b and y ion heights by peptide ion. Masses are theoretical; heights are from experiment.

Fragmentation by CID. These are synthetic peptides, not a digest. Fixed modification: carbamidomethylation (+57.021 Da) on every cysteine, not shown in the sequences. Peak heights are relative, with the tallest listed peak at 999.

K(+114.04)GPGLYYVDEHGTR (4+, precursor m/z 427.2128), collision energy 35
271.800	10	y7(3+)
284.166	70	b5(2+)
300.167	70	b2
326.154	220	y8(3+)
357.662	60	y6(2+)
365.698	350	b6(2+)
380.509	470	y9(3+)
407.196	200	y7(2+)
418.203	20	y10(3+)
447.229	70	b7(2+)
454.241	30	b4
469.561	40	y12(3+)
470.247	10	y4
488.728	999	y8(2+)
496.764	10	b8(2+)
554.277	20	b9(2+)
567.325	180	b5
570.259	250	y9(2+)
655.312	10	y11(2+)
730.388	50	b6

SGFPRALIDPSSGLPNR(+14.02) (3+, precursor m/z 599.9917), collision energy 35
200.619	10	y3(2+)
292.129	40	b3
329.188	20	y6(2+)
400.230	729	y3
421.230	899	y8(2+)
479.261	410	b9(2+)
513.314	90	y4
527.788	110	b10(2+)
535.285	40	y10(2+)
545.283	20	b5
570.336	300	y5
571.304	220	b11(2+)
591.828	50	y11(2+)
614.820	190	b12(2+)
616.320	20	b6
643.330	220	b13(2+)
657.368	180	y6
699.872	999	b14(2+)
729.404	50	b7
744.400	80	y7
753.923	290	y14(2+)
805.420	50	b16(2+)
827.457	10	y15(2+)
841.453	130	y8
842.488	230	b8
956.480	30	y9
957.515	480	b9
1285.654	10	b13

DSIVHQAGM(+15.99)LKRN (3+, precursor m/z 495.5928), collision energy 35
203.066	54	b2
209.132	40	y3(2+)
265.674	27	y4(2+)
289.162	40	y2
316.150	135	b3
339.192	27	y5(2+)
340.672	27	b6(2+)
367.703	54	y6(2+)
376.190	27	b7(2+)
403.221	81	y7(2+)
415.219	108	b4
417.257	81	y3
467.250	459	y8(2+)
478.219	176	b9(2+)
530.341	81	y4
534.761	27	b10(2+)
535.780	878	y9(2+)
552.278	108	b5
585.314	999	y10(2+)
598.808	81	b11(2+)
641.856	243	y11(2+)
677.376	189	y5
680.336	54	b6
685.372	67	y12(2+)
734.398	27	y6
751.373	27	b7
805.435	54	y7
808.395	13	b8
933.493	27	y8

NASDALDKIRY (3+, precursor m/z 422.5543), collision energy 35
186.087	70	b2
290.184	10	y4(2+)
347.698	30	y5(2+)
388.146	60	b4
404.240	30	y6(2+)
439.758	30	y7(2+)
497.272	60	y8(2+)
540.788	999	y9(2+)
572.267	30	b6
576.306	160	y10(2+)

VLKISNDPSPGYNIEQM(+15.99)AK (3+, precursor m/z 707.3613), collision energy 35
213.160	10	b2
341.255	10	b3
365.185	20	y3
425.210	20	y7(2+)
454.339	10	b4
477.766	30	b9(2+)
493.244	60	y4
506.742	20	y8(2+)
526.293	40	b10(2+)
535.253	20	y9(2+)
541.371	20	b5
554.803	30	b11(2+)
583.779	699	y10(2+)
622.286	290	y5
627.295	80	y11(2+)
636.335	90	b12(2+)
655.414	80	b6
675.822	470	y12(2+)
693.357	90	b13(2+)
733.335	130	y13(2+)
735.371	100	y6
749.899	120	b14(2+)
770.441	160	b7
790.357	10	y14(2+)
814.420	60	b15(2+)
833.872	230	y15(2+)
849.413	130	y7
867.493	20	b8
878.449	30	b16(2+)
890.415	20	y16(2+)
951.967	60	b17(2+)
954.462	20	y17(2+)
954.525	999	b9
987.485	30	b18(2+)
1011.004	40	y18(2+)
1012.477	30	y8
1069.498	20	y9
1108.600	20	b11
1166.551	50	y10
1271.663	10	b12

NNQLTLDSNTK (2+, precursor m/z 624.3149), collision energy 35
229.093	110	b2
248.160	20	y2
339.177	40	y6(2+)
357.152	300	b3
362.203	50	y3
449.235	240	y4
470.236	390	b4
510.272	100	y9(2+)
564.262	450	y5
567.293	130	y10(2+)
571.283	140	b5
677.346	400	y6
684.367	60	b6
778.394	999	y7
799.394	100	b7
886.427	30	b8
891.478	669	y8
1000.469	30	b9
1019.537	260	y9
1101.517	30	b10

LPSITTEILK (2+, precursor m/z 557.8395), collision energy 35
211.144	90	b2
260.197	20	y2
298.176	50	b3
373.281	30	y3
411.260	40	b4
452.771	10	y8(2+)
501.298	999	y9(2+)
502.324	430	y4
512.308	20	b5
603.371	70	y5
704.419	300	y6
742.398	20	b7
817.503	80	y7
855.482	30	b8
904.535	340	y8
968.566	30	b9
1001.588	60	y9

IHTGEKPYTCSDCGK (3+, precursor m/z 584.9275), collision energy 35
251.150	189	b2
352.198	21	b3
364.165	74	y3
544.213	42	y9(2+)
566.224	11	y5
608.260	32	y10(2+)
695.309	42	b12(2+)
701.292	221	y12(2+)
726.255	21	y6
751.816	999	y13(2+)
803.835	21	b14(2+)
820.346	21	y14(2+)
827.302	21	y7
1087.418	32	y9

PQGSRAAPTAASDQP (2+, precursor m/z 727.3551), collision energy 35
226.119	10	b2
244.129	20	y2
359.156	10	y3
446.188	10	y4
469.246	20	b10(2+)
504.765	70	b11(2+)
517.225	20	y5
548.281	20	b12(2+)
588.262	30	y6
597.310	50	b6
605.794	270	b13(2+)
614.799	190	y13(2+)
668.347	250	b7
669.823	999	b14(2+)
678.829	130	y14(2+)
689.310	20	y7
765.400	20	b8
786.363	100	y8
857.400	30	y9
866.448	10	b9
937.485	70	b10
1008.522	190	b11
1095.554	30	b12
1210.581	240	b13
1228.592	30	y13
1338.640	50	b14

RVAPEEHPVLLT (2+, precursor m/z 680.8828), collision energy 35
410.209	80	b7(2+)
458.735	50	b8(2+)
508.270	420	b9(2+)
542.355	60	y5
553.309	60	b5
564.812	999	b10(2+)
621.354	799	b11(2+)
808.456	10	y7
819.411	230	b7
1015.532	30	b9

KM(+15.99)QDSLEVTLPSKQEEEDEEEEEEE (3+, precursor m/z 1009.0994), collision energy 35
404.196	10	b3
406.146	30	y3
424.695	20	b7(2+)
474.229	30	b8(2+)
519.223	40	b4
524.753	40	b9(2+)
535.188	60	y4
581.295	10	b10(2+)
664.231	100	y5
673.337	10	b12(2+)
719.339	60	b6
737.385	30	b13(2+)
793.273	120	y6
801.414	120	b14(2+)
840.816	30	y13(2+)
848.382	140	b7
865.935	310	b15(2+)
884.332	30	y14(2+)
922.316	110	y7
930.456	350	b16(2+)
932.858	839	y15(2+)
947.450	170	b8
989.400	150	y16(2+)
994.978	240	b17(2+)
1037.343	50	y8
1039.924	90	y17(2+)
1048.498	130	b9
1052.491	130	b18(2+)
1089.458	80	y18(2+)
1117.012	430	b19(2+)
1153.979	40	y19(2+)
1161.582	480	b10
1166.385	80	y9
1181.534	649	b20(2+)
1246.055	759	b21(2+)
1254.038	60	y21(2+)
1258.635	10	b11
1295.428	70	y10
1310.576	879	b22(2+)
1311.551	480	y22(2+)
1345.667	10	b12
1375.580	999	y23(2+)
1424.471	50	y11
1439.619	300	b24(2+)
1552.529	20	y12
1864.709	140	y15

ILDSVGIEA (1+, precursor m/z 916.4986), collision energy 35
342.202	100	b3
429.234	10	b4
488.271	60	y5
528.303	160	b5
575.304	60	y6
585.324	280	b6
690.330	50	y7
698.408	999	b7
827.451	769	b8

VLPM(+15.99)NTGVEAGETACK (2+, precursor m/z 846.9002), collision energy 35
736.329	10	y7
740.824	999	y14(2+)
797.366	10	y15(2+)
865.372	20	y8
1021.462	20	y10